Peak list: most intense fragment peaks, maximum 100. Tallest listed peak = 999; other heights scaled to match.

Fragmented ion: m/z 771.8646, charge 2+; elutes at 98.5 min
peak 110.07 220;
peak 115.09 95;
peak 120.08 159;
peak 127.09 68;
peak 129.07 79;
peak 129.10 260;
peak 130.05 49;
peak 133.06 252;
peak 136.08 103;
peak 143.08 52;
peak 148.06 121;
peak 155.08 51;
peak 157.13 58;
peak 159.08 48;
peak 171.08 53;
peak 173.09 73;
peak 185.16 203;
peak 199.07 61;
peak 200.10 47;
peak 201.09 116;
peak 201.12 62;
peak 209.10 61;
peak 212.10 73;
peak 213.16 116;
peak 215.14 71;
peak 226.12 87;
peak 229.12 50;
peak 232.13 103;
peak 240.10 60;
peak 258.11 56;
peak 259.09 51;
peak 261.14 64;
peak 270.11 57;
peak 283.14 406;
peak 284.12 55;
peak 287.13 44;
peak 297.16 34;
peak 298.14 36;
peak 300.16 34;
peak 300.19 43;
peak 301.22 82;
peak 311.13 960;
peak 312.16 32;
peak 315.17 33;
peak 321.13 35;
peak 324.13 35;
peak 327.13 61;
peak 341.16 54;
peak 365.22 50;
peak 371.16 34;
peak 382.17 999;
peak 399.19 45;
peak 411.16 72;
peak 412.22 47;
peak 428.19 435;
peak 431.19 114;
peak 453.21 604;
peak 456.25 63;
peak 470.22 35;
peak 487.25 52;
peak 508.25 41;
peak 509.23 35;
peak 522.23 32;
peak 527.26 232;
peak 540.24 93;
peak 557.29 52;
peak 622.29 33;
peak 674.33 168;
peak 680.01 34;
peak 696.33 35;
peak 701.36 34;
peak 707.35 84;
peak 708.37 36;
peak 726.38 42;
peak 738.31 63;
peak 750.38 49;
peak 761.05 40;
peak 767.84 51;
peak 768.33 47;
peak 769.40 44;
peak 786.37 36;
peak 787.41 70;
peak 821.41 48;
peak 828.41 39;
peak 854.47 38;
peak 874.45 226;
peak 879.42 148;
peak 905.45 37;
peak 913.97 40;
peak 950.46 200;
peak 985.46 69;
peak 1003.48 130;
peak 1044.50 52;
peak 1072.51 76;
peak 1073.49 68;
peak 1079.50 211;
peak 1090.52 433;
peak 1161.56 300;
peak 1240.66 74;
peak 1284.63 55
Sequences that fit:
- (-17.03)-QAGAAASESLFVSNHA	0.99
Mods: cyclisation to pyroglutamate on the N-terminus | Mass error: +2.3 ppm | Share of listed intensity explained: 60% | Residues whose order the peaks leave open: Q1-G3, N14-A16
Ions assigned: imm. H (110.07), int(AA-CO) (115.09), imm. F (120.08), int(AG) (129.07), int(AA) (143.08), a2 (155.08), int(AS) (159.08), int(AGA) (200.10), int(SL) (201.12), y2-H2O (209.10), a3 (212.10), b3 (240.10), a4 (283.14), b4 (311.13), y3-NH3 (324.13), y3 (341.16), b5 (382.17), y4-NH3 (411.16), y4 (428.19), b6 (453.21), b7-H2O (522.23), y5 (527.26), b7 (540.24), y6 (674.33), y15-H2O^2 (707.35), b9-H2O (738.31), y7-H2O (769.40), y7 (787.41), y8 (874.45), y9-H2O (985.46), y9 (1003.48), y10-H2O (1072.51), y10-NH3 (1073.49), y10 (1090.52), y11 (1161.56)

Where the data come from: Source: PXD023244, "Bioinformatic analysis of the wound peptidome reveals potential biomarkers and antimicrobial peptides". Species sampled: Homo sapiens. Sample details: material: wound fluid; method: Q Exactive HF-X, label free, data-dependent acquisition. The peptides under study were measured in the absence of a protease digestion step.